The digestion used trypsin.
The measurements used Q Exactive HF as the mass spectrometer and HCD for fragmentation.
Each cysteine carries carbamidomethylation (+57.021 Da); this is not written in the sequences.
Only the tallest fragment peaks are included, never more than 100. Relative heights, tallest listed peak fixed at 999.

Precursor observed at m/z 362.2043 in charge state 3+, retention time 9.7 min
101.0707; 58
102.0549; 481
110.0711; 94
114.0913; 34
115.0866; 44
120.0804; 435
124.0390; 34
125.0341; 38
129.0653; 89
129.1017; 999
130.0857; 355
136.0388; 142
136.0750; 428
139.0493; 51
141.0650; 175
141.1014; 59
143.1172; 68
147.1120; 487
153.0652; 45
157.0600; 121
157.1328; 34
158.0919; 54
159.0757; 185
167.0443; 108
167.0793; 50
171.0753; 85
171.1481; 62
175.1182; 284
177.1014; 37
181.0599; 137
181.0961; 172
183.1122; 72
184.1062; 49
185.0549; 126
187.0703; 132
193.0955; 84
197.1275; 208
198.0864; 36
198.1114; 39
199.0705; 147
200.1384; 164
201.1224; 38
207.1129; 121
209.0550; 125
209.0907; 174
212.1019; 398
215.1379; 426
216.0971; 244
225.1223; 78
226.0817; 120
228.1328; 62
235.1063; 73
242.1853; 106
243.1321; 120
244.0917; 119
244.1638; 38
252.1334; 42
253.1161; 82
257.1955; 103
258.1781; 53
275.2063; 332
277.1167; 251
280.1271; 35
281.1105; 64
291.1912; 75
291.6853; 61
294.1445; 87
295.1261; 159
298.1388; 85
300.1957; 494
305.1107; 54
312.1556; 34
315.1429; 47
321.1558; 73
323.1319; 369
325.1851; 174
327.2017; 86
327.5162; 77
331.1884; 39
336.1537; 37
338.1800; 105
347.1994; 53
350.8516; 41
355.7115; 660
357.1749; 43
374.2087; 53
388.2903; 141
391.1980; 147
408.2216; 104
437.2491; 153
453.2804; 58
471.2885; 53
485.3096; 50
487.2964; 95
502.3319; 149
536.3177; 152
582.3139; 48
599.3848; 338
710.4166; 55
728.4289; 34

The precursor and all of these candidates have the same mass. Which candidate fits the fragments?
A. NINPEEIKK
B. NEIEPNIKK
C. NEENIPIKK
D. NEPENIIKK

Best fit: B
b and y ions matched in the spectrum: 4 for A, 9 for B, 4 for C and 4 for D.

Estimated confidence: secure
Assignments: {"102.0549": "immonium E", "129.1017": "y1-H2O+", "130.0857": "y1-NH3+", "147.1120": "y1+", "216.0971": "a2+", "226.0817": "b2-H2O+", "244.0917": "b2+", "257.1955": "y2-H2O+", "258.1781": "y2-NH3+", "275.2063": "y2+", "291.6853": "y5-NH3++", "300.1957": "y5++", "325.1851": "int. PNI", "355.7115": "y6-H2O++", "357.1749": "b3+", "388.2903": "y3+", "453.2804": "int. PNIK", "485.3096": "y4-NH3+", "502.3319": "y4+", "599.3848": "y5+", "710.4166": "y6-H2O+", "728.4289": "y6+"}